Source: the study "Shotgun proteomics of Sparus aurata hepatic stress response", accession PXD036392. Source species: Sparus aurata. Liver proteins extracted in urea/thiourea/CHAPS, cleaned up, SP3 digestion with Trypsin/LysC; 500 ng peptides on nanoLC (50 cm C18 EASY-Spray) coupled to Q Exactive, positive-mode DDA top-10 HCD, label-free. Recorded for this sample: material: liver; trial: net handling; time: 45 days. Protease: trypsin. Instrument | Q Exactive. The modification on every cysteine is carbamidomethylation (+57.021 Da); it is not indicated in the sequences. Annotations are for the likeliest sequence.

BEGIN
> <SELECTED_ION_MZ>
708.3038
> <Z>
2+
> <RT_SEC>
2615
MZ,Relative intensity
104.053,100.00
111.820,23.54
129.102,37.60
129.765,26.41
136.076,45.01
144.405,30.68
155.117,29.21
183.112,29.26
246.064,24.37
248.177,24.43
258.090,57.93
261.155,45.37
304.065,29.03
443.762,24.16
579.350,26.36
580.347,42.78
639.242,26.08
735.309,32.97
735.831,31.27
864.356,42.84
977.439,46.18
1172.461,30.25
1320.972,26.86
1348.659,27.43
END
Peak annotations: 261.155 y2; 735.309 y6; 864.356 y7; 977.439 y8; 129.102 y1-18; 258.090 b3-18; 104.053 imm(M); 136.076 imm(Y)
Call: GSMYLEEETDNK, fairly high
Formula: C58H90N14O25S | Theoretical neutral mass: 1414.5922 Da | Mass error: +0.6 ppm | Intensity explained: 47% | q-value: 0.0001